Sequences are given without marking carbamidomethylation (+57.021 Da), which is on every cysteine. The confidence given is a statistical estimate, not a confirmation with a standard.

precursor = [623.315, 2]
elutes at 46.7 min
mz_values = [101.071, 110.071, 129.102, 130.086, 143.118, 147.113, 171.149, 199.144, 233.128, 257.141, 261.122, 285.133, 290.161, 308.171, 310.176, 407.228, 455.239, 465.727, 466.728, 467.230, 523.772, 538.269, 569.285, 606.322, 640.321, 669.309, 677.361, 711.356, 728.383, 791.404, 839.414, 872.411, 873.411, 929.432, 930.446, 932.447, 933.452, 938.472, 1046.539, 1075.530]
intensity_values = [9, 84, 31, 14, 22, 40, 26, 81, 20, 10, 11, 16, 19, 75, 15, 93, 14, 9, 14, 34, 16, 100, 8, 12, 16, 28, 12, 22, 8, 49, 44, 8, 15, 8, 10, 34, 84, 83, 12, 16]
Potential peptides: {"AVHFNAAQPYK": "90%"}
PTMs: none
Formula: C58H84N16O15
Calculated monoisotopic mass: 1244.6302 Da
Matched intensity: 68%
Bonds covered: 9 of 10
Stretches of unproven order: A1-V2
Peaks accounted for: Imm-Q at 101.071, Imm-H at 110.071, y1-H2O at 129.102, y1-NH3 at 130.086, a2 at 143.118, y1 at 147.113, internal-PY-CO at 233.128, internal-HF-CO at 257.141, internal-PY at 261.122, internal-HF at 285.133, b3-H2O at 290.161, b3 at 308.171, y2 at 310.176, y3 at 407.228, b4 at 455.239, y9^2 at 538.269, b5 at 569.285, y5 at 606.322, b6 at 640.321, y6 at 677.361, b7 at 711.356, y7 at 791.404, b8 at 839.414, y8 at 938.472, y9 at 1075.530

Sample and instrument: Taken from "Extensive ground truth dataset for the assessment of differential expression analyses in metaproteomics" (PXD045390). Digested with trypsin. Acquisition details: instrument Orbitrap Exploris 480, fragmentation HCD.